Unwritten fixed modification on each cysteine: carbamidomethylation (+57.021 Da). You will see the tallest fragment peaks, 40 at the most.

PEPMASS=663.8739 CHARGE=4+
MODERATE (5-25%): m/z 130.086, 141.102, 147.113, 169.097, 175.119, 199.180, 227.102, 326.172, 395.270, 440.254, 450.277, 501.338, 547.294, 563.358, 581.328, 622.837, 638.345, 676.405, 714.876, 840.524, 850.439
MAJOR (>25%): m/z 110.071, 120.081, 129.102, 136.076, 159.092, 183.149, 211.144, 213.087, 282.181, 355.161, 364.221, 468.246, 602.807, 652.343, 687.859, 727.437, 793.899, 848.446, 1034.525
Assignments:
y1 +K	147.113
y4 +QII	501.338
y6 +PE	727.437
y6(2+)	364.221
y7 +L	840.524
b12(2+)	602.807
b13(2+) +V	652.343
b14(2+) +A	687.859
b16(2+) +PD	793.899
b17(2+) +L	850.439
y1-17	130.086
a2	129.102
internal PDL	326.172
internal PEQ	355.161
internal LPEQ	468.246
internal PEQII	581.328
Imm-H	110.071
Candidate: VGTKGPGDNLHQVAPDLLLPEQIIK, probability 0.90
Modifications: none | Theoretical neutral mass: 2651.4647 Da | Mass error: +0.7 ppm | Explained intensity: 53% | Bond coverage: 9 of 24 | Precursor neutral mass: 2651.466 Da

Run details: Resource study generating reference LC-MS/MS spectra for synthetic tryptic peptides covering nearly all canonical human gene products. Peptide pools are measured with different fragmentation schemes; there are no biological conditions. Sample conditions: run type: standard. Note that fragmentation was by HCD. Material: synthetic peptides.